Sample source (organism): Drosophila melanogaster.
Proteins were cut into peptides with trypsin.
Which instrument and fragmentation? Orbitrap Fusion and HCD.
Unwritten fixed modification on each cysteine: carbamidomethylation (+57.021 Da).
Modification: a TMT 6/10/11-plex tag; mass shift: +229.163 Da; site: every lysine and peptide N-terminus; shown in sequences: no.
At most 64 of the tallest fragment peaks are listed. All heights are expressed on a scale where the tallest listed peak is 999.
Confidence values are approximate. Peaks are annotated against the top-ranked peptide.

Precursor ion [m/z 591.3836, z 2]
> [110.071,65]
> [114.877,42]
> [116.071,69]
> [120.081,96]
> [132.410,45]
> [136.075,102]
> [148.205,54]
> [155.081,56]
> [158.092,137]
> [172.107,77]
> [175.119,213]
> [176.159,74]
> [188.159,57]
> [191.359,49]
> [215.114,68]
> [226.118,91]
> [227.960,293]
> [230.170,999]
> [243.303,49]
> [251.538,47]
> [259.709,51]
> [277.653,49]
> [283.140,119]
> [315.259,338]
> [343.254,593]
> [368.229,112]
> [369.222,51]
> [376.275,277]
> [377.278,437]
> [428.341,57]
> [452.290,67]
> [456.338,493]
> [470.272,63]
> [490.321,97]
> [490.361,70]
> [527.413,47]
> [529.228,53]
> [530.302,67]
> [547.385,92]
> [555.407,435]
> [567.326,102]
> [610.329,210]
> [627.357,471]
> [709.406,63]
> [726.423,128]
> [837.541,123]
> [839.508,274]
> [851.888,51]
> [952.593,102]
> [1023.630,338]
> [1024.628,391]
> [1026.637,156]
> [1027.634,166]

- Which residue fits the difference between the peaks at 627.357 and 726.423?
  A difference of 99.066 is observed; it matches valine (V), residue mass 99.068.

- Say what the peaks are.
  175.119 y1 +R, 530.302 y6, 627.357 y7 +P, 726.423 y8 +V, 839.508 y9 +L, 343.254 b1 +I, 456.338 b2 +L, 555.407 b3 +V, 837.541 b7, 158.092 y1-NH3, 215.114 y2-NH3, 610.329 y7-NH3, 315.259 a1, 428.341 a2, 527.413 a3, 155.081 internal-PG, 226.118 internal-PGA, 283.140 internal-PGAG, 230.170 intact tag

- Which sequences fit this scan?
  ILVPGAGLGR
Est. probability: 99%
Alternative assignments: nothing close

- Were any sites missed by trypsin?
  Missed sites: 0.